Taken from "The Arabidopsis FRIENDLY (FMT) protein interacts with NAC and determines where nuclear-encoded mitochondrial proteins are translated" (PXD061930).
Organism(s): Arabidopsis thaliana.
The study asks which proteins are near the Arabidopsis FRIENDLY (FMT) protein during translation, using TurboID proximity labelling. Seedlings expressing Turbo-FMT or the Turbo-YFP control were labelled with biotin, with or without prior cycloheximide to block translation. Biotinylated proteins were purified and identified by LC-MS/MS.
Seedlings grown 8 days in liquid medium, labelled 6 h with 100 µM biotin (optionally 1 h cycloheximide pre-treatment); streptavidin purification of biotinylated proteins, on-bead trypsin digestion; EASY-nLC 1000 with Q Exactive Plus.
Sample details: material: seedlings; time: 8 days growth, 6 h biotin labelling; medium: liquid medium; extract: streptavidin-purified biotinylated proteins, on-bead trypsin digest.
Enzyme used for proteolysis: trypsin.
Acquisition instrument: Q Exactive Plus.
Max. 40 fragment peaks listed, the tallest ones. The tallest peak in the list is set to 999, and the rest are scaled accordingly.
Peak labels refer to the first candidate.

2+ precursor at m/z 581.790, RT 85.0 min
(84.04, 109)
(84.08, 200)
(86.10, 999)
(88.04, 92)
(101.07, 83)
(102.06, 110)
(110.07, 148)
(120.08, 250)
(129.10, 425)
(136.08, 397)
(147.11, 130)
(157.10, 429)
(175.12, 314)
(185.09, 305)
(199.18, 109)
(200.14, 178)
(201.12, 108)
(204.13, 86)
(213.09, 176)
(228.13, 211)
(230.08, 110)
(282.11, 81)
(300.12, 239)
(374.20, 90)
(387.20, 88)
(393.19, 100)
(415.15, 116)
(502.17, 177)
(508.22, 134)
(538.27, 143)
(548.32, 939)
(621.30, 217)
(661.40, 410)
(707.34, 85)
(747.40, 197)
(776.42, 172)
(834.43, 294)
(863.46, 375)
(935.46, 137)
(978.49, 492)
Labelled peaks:
- 175.12: y1 +R
- 548.32: y4 +PYI
- 661.40: y5 +I
- 776.42: y6 +D
- 863.46: y7 +S
- 978.49: y8 +D
- 538.27: y9^2 +P
- 185.09: b2 +SP
- 300.12: b3 +D
- 502.17: b5 +SD
- 282.11: b3-H2O
- 157.10: a2
- 213.09: internal PD
- 415.15: internal PDSD
- 86.10: L/I immonium
- 88.04: D immonium
- 136.08: Y immonium
Call: SPDSDIPYIR (confidence 99%)
Elemental formula: C51H79N13O18
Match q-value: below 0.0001
Observed mass: 1161.565 Da
Residues the ladder does not order: P7-I9